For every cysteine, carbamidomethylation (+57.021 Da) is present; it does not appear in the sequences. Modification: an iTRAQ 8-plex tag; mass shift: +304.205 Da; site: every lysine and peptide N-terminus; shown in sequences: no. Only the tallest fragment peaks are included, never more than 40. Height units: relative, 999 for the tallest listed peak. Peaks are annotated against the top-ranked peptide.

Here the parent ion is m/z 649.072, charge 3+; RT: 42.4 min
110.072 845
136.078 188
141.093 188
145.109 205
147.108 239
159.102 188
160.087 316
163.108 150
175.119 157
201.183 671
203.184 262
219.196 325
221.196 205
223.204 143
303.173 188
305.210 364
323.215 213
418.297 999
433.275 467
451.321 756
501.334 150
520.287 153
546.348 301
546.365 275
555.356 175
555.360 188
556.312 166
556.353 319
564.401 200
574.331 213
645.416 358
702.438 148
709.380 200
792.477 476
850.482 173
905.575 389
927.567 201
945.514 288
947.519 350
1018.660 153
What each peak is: 451.32 = y1+, 564.40 = y2+, 927.57 = y5+, 433.28 = b1+, 546.35 = b2+, 645.42 = b3+, 792.48 = b4+, 905.58 = b5+, 1018.66 = b6+, 110.07 = imm. H, 305.21 = cleaved tag
Peptide call: QLVFLLPEHLK
Certainty: 0.99
Modifications: only the fixed ones
Molecular formula: C79[13C]14H153N21[15N]2O21
Matched intensity: 38%
Cleavages seen: 8 of 10
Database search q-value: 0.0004
Protein's organism: Mus musculus
Order not fixed by the main ion series: P7-H9

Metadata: Sample source (organism): Mus musculus. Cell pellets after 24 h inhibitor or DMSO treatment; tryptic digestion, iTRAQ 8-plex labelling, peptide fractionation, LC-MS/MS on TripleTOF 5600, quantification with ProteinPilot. Experimental condition: material: cultured fibroblast cells; time: 24 h treatment; medium: DMEM with 10% fetal bovine serum; mixed in run: normal NIH-3T3 and Ras-transformed NIH-3T3 cells treated with vehicle (DMSO), geldanamycin, PU-H71 or pochoxime A. Protease for the digest: trypsin. MS used: TripleTOF 5600.